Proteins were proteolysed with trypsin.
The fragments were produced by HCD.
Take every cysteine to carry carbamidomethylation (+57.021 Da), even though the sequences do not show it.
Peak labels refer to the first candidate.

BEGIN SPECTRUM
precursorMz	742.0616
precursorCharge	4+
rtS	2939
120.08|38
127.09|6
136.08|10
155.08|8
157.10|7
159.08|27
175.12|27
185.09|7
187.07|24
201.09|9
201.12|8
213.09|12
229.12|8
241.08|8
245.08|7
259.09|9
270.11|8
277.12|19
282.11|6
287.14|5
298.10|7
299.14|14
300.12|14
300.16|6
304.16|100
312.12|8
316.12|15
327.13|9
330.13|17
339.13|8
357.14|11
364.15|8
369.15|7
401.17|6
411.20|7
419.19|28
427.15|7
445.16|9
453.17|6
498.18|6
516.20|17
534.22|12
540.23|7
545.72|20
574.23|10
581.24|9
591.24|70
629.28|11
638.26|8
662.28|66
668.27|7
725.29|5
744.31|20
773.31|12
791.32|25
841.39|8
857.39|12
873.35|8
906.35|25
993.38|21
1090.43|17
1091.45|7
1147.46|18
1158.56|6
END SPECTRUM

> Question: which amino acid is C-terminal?
It is arginine (R).

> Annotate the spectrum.
175.12 = y1; 304.16 = y2; 419.19 = y3; 534.22 = y4; 591.24 = y5; 662.28 = y6; 791.32 = y7; 906.35 = y8; 993.38 = y9; 1090.43 = y10; 545.72 = y10 2+; 1147.46 = y11; 574.23 = y11 2+; 638.26 = y13 2+; 873.35 = y19 2+; 187.07 = b2; 316.12 = b3; 445.16 = b4; 516.20 = b5; 629.28 = b6; 744.31 = b7; 857.39 = b8; 287.14 = y2-NH3; 773.31 = y7-H2O; 298.10 = b3-H2O; 427.15 = b4-H2O; 498.18 = b5-H2O; 159.08 = a2; 127.09 = int. GP-CO; 155.08 = int. GP; 157.10 = int. SP-CO; 185.09 = int. SP; 201.09 = int. AE; 201.12 = int. LD-CO; 213.09 = int. PD; 229.12 = int. LD; 241.08 = int. EE-H2O; 245.08 = int. DE; 259.09 = int. EE; 270.11 = int. PDG; 277.12 = int. FE; 282.11 = int. SPD-H2O; 300.12 = int. SPD; 300.16 = int. ALD; 312.12 = int. AEE-H2O; 327.13 = int. PDGG; 330.13 = int. AEE; 357.14 = int. SPDG; 364.15 = int. FES; 120.08 = immonium F

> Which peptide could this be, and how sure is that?
DAEEALDIFESPDGGGSGAGPSDEAGDDER, probability 0.99

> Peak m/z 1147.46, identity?
The peak at m/z 1147.46 is y11: the last 11 residues (GPSDEAGDDER), charge 1+.

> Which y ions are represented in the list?
y1, y2, y3, y4, y5, y6, y7, y8, y9, y10, y11, y13 and y19.